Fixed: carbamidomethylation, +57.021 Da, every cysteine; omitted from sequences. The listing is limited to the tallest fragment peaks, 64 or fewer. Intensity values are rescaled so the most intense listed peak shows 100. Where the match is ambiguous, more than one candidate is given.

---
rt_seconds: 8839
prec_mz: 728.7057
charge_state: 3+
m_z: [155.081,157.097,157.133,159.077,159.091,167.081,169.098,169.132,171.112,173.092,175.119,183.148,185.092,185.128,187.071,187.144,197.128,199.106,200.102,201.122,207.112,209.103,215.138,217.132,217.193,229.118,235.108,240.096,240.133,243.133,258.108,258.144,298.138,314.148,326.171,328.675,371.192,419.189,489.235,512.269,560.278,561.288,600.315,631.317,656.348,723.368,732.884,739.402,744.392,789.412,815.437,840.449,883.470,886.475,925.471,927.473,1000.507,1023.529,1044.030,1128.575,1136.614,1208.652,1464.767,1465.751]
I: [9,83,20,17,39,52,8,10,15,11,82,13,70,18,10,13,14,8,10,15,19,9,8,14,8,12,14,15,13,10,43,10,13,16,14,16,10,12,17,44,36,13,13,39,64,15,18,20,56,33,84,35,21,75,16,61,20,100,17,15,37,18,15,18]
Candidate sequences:
#1 PSFSSTLEQAIHAALAAANER | secure
PTMs: none | Mass error: -0.8 ppm | Intensity explained: 68% | From protein: ATP-dependent Clp protease, ATP-binding subunit ClpA (clpA, Q5LNN4) | Organism: Ruegeria pomeroyi | Neutral mass: 2183.095 Da | Order not shown by the fragments: F3-S4, S5-T6, E8-A10, A18-E20
Ion assignments: 175.119 y1; 489.235 y4; 560.278 y5; 631.317 y6; 744.392 y7; 815.437 y8; 886.475 y9; 1023.529 y10; 512.269 y10++; 1136.614 y11; 1464.767 y14; 732.884 y14++; 789.412 y15++; 883.470 y17++; 1000.507 y19++; 1044.030 y20++; 185.092 b2; 419.189 b4; 167.081 b2-H2O; 314.148 b3-H2O; 157.097 a2; 157.133 int. AI-CO; 185.128 int. AI; 187.144 int. TL-CO; 197.128 int. TL-H2O; 200.102 int. QA; 207.112 int. SF-CO; 209.103 int. HA; 215.138 int. TL; 235.108 int. SF; 240.096 int. EQ-H2O; 243.133 int. LE; 258.108 int. EQ; 371.192 int. LEQ

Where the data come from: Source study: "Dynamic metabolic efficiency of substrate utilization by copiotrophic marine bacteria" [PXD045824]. Species in the dataset: Alteromonas macleodii and Ruegeria pomeroyi DSS-3. The protease used was trypsin. The mass spectrometer used for acquisition was Orbitrap Fusion.